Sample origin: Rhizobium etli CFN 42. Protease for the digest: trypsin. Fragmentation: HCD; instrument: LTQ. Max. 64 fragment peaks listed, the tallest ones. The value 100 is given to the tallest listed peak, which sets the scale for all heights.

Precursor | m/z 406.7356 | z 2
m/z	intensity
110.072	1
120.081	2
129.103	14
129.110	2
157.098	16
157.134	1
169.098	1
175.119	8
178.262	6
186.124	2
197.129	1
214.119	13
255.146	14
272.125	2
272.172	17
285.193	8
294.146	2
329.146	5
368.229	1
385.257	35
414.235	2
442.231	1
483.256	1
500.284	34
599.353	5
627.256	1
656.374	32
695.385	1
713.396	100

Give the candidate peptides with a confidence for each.
VGGVDIPR (confidence 0.99)

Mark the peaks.
m/z 129.103: a2
m/z 157.098: b2
m/z 175.119: y1
m/z 186.124: a3
m/z 214.119: b3
m/z 255.146: y2-NH3
m/z 272.125: internal GVD
m/z 272.172: y2
m/z 329.146: internal GGVD
m/z 368.229: y3-NH3
m/z 385.257: y3
m/z 483.256: y4-NH3
m/z 500.284: y4
m/z 599.353: y5
m/z 656.374: y6
m/z 695.385: y7-H2O
m/z 713.396: y7

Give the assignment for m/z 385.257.
The ion observed at m/z 385.257 is y3. It represents the last 3 residues (IPR), charge 1+.

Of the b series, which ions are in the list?
b2 and b3.